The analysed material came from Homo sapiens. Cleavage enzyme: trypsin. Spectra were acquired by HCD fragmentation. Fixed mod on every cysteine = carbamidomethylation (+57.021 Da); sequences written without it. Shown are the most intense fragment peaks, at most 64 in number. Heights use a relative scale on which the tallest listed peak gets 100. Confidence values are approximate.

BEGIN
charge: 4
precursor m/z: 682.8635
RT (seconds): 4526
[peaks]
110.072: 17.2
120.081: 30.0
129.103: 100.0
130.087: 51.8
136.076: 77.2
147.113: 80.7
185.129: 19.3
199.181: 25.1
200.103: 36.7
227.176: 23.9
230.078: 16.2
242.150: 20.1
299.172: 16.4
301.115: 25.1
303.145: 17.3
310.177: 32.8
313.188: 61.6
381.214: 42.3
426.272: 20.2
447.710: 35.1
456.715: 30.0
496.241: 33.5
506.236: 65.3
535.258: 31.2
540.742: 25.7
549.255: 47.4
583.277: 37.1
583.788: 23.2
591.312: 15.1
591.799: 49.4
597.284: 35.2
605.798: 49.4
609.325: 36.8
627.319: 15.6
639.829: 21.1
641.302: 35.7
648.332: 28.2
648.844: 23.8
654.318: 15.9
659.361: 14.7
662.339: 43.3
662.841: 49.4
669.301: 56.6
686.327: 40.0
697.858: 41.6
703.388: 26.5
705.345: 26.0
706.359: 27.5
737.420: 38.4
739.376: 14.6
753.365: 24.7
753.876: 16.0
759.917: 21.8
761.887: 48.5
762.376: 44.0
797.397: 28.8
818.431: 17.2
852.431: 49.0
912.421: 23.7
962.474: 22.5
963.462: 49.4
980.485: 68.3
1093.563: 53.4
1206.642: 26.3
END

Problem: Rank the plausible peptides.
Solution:
1. YRGEYKDNALLAQLIQDKLDAYK: 99%

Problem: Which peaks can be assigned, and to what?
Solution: 129.10 = y1-H2O | 130.09 = y1-NH3 | 136.08 = Y immonium | 147.11 = y1 | 185.13 = int AL | 199.18 = int LL-CO | 200.10 = int AQ | 227.18 = int LL | 230.08 = int DN | 242.15 = int QL | 299.17 = int NAL | 301.12 = int DNA | 303.15 = b2-NH3 | 310.18 = y2 | 313.19 = int LAQ | 381.21 = y3 | 426.27 = int LLAQ | 447.71 = b7-H2O²⁺ | 456.72 = b7²⁺ | 496.24 = y4 | 506.24 = b4 | 540.74 = b9-NH3²⁺ | 549.26 = b9²⁺ | 591.31 = y5-H2O | 597.28 = b10-NH3²⁺ | 605.80 = b10²⁺ | 609.33 = y5 | 641.30 = a5 | 659.36 = y11-NH3²⁺ | 662.34 = b11²⁺ | 662.84 = b11²⁺ M+1 | 669.30 = b5 | 697.86 = b12²⁺ | 703.39 = y12²⁺ | 737.42 = y6 | 761.89 = b13²⁺ | 797.40 = b6 | 818.43 = b14²⁺ | 912.42 = b7

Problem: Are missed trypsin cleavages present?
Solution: It contains 3, located after R2, K6 and K18.